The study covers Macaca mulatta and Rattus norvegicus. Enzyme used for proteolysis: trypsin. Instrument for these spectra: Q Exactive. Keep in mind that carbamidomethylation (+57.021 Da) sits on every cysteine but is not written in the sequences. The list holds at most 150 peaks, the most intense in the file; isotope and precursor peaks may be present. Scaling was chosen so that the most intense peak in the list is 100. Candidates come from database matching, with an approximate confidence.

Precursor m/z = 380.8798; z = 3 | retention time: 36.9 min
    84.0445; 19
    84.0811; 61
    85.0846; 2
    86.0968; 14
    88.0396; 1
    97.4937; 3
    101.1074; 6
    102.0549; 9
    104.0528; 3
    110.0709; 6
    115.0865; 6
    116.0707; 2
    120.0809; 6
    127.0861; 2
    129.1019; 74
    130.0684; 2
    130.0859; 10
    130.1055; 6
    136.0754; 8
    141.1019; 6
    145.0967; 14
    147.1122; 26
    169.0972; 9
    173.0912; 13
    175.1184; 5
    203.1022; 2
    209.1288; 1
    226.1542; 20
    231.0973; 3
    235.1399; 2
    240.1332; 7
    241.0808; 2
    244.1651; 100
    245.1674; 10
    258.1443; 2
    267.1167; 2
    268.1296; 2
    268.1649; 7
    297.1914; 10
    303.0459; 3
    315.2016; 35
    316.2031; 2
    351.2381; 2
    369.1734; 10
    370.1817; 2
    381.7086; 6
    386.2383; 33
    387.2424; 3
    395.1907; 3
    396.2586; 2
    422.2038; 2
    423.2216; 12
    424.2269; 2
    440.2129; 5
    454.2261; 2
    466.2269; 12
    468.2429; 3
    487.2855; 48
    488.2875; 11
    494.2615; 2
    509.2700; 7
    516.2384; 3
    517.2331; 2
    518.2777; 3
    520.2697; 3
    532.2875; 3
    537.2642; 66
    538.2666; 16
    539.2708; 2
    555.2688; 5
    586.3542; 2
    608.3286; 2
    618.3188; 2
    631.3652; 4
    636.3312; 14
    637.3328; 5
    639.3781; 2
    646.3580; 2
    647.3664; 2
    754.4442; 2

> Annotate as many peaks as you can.
y1+ = 147.1122, y2+ = 244.1651, y3+ = 315.2016, y4+ = 386.2383, y5+ = 487.2855, y6+ = 586.3542, y8+ = 754.4442, y1-H2O+ = 129.1019, y1-NH3+ = 130.0859, y2-H2O+ = 226.1542, y3-H2O+ = 297.1914, y5-H2O++ = 235.1399, y7-H2O+ = 639.3781, b2-H2O+ = 241.0808, b3-H2O+ = 369.1734, b4-H2O+ = 466.2269, b5-H2O+ = 537.2642, b6-H2O+ = 636.3312, a1+ = 102.0549, a2+ = 231.0973, int(PA-CO) = 141.1019, int(TA-CO) = 145.0967, int(PA) = 169.0972, int(TA) = 173.0912, int(AAP) = 240.1332, int(EK) = 258.1443, int(PAV) = 268.1649, int(KPAV) = 396.2586, imm(E-H2O) = 84.0445, imm(K-NH3) = 84.0811, imm(K) = 101.1074, imm(K-NH3) isotope = 85.0846, y1-H2O+ isotope = 130.1055, y2+ isotope = 245.1674, y3+ isotope = 316.2031, y4+ isotope = 387.2424, y5+ isotope = 488.2875, b5-H2O+ isotope = 538.2666, b5-H2O+ 2nd isotope = 539.2708, b6-H2O+ isotope = 637.3328

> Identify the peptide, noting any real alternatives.
EEKPAVTAAPK (0.99)

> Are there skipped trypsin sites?
The peptide contains none.

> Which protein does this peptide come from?
Alpha-crystallin B chain (Cryab, P23928, Rattus norvegicus), residues 164 to 174; it is shared, with other genes numbering 1.